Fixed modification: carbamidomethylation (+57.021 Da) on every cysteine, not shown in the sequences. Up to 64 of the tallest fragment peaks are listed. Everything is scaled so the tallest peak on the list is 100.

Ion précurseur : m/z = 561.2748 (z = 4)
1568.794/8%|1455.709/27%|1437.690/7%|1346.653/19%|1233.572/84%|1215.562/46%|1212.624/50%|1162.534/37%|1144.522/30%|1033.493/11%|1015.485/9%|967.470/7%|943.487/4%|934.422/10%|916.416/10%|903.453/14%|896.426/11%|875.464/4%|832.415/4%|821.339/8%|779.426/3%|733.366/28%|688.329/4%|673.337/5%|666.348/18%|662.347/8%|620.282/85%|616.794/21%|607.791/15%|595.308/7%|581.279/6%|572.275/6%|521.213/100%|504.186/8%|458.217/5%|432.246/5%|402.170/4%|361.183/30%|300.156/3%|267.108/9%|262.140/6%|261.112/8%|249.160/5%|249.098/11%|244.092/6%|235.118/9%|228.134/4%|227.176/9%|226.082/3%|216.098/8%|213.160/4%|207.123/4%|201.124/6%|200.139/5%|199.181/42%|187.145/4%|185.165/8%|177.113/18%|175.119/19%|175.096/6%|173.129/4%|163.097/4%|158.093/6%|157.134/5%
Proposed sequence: Q[+0.9840]HLCGSHLVEALYLVCGER (prob. 98%)
Mods: deamidation on Q1
Elemental formula: C96H152N28O30S2
Error: +1.4 ppm
Backbone bonds with an ion: 12 of 18
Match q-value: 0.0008
Protein match: Insulin-2 (Ins2, P01326)
Protein positions: 28-46
Protein's organism: Mus musculus
Marked peaks: 175.119: y1 | 361.183: y3 | 521.213: y4 | 261.112: y4 2+ | 620.282: y5 | 733.366: y6 | 896.426: y7 | 267.108: b2 | 821.339: b7 | 934.422: b8 | 1033.493: b9 | 1162.534: b10 | 1233.572: b11 | 1346.653: b12 | 158.093: y1-NH3 | 504.186: y4-NH3 | 249.098: b2-H2O | 402.170: b7-H2O 2+ | 916.416: b8-H2O | 1015.485: b9-H2O | 1144.522: b10-H2O | 1215.562: b11-H2O | 185.165: int(LV-CO) | 213.160: int(LV) | 300.156: int(VEA)

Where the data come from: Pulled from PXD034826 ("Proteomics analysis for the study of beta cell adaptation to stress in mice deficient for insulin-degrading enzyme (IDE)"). Derived from Mus musculus. Sample conditions: strain: NOD; material: pancreatic islets. The enzyme used for digestion was trypsin. The mass spectrometer used for acquisition was timsTOF. Multiply charged fragments may be listed at their singly charged m/z, since the data were charge-deconvoluted.